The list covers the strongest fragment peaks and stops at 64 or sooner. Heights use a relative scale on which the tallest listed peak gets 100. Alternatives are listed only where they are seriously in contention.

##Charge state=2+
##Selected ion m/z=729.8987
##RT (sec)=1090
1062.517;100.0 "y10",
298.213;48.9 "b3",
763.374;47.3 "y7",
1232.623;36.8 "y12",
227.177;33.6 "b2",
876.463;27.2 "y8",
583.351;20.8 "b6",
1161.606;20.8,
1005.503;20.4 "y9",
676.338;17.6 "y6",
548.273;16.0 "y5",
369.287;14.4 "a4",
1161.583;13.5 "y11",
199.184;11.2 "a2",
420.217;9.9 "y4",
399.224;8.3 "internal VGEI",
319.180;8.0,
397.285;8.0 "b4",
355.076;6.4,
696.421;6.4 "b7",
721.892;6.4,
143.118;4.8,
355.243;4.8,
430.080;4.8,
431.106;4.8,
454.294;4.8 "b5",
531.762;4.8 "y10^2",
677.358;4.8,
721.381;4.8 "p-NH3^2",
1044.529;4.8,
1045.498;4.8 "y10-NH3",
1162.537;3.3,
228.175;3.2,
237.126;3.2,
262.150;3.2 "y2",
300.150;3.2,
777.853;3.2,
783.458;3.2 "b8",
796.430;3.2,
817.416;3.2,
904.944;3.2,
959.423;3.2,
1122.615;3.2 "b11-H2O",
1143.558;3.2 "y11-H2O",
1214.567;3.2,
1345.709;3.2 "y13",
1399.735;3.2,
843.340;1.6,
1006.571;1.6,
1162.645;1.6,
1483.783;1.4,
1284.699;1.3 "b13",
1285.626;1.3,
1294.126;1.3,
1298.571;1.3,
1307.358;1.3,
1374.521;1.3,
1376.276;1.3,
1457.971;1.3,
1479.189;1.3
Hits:
#1 LLAVGEISQQTGSR, near certain, 99%
Modified residues: none; Mass error: -0.7 ppm; Matched intensity: 80%; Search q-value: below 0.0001; Order not shown by the fragments: T11-G12

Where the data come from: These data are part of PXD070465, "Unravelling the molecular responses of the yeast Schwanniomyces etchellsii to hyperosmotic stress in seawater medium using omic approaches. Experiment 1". Conditions of this sample: organism: Schwanniomyces etchellsii; strain: CECT 11406; material: yeast cells. Digestion protease: trypsin. Acquisition instrument: TripleTOF 6600+.